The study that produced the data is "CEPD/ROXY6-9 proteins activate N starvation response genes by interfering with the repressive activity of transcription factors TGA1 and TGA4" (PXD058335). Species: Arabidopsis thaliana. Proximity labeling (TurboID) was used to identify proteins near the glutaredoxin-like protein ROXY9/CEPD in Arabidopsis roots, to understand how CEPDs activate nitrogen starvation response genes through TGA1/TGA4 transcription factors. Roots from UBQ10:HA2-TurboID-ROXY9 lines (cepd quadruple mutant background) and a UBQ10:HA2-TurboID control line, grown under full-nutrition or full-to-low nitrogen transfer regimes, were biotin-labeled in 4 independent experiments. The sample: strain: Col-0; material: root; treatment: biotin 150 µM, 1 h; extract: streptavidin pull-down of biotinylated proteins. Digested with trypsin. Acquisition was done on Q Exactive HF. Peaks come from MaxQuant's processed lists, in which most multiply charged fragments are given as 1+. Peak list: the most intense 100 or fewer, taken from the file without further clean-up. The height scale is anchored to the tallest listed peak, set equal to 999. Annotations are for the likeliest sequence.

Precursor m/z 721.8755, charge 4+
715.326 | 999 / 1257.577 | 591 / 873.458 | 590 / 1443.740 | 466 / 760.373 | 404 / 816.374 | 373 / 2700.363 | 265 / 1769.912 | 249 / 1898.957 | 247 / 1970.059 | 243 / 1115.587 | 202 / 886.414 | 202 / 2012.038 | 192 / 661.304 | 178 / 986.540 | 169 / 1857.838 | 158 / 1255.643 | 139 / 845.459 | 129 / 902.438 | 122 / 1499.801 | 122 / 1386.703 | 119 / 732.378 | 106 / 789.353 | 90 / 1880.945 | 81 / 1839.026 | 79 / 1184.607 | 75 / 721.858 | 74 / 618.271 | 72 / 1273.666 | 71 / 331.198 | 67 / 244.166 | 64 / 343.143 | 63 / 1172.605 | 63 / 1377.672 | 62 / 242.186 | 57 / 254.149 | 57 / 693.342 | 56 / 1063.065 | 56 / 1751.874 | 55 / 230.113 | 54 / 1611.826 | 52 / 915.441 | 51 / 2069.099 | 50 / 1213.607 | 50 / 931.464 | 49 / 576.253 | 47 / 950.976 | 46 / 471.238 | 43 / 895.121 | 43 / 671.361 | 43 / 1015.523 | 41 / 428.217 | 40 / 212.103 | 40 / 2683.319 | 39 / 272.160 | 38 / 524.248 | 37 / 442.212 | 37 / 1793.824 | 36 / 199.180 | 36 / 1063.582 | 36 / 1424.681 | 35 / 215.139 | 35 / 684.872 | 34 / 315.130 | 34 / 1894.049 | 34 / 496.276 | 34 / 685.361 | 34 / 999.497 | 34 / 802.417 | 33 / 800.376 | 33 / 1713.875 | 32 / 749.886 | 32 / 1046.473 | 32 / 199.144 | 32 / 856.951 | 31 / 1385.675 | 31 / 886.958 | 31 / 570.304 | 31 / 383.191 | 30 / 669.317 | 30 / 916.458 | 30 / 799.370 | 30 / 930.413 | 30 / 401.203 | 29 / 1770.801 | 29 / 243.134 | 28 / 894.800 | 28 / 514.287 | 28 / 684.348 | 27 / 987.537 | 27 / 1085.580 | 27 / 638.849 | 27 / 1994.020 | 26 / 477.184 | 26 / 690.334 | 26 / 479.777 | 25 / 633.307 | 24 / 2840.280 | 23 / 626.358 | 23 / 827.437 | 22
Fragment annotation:
  715.326 y7+
  1257.577 y12+
  873.458 b8+
  760.373 b7+
  816.374 y8+
  2700.363 y25+
  1769.912 y17+
  1898.957 y18+
  1970.059 b18+
  1115.587 b10+
  2012.038 y19+
  661.304 b6+
  986.540 b9+
  1255.643 b12-H2O+
  845.459 a8+
  732.378 a7+
  1880.945 y18-H2O+
  1839.026 b17+
  618.271 y6+
  1273.666 b12+
  331.198 y3+
  244.166 y2+
  343.143 int(PNM)
  1172.605 b11+
  242.186 int(LK)
  254.149 b3-H2O+
  693.342 y13++
  1063.065 y20++
  1611.826 y15+
  915.441 y9+
  2069.099 b19+
  471.238 int(KPNM)
  428.217 y4-H2O+
  212.103 int(PN)
  2683.319 y25-NH3+
  272.160 b3+
  524.248 b5+
  442.212 int(PNMV)
  215.139 int(TL)
  684.872 b13-H2O++
  749.886 y14++
  1046.473 y10+
  856.951 y16++
  1385.675 y13+
  401.203 int(LEGT)
  243.134 int(LE)
  987.537 b9+ isotope
  1085.580 b20++
  1994.020 y19-H2O+
  477.184 int(SDHH)
  633.307 a6+
Possible peptides:
1) ALSDHHVLLEGTLLKPNMVTPGS(fo)DSPK 85%
PTMs: formylation on S23 | Calculated monoisotopic mass: 2883.4800 Da | Precursor mass error: -2.5 ppm | Matched intensity: 70% | Cleavages seen: 20 of 26 | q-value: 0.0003 | Neutral mass: 2883.473 Da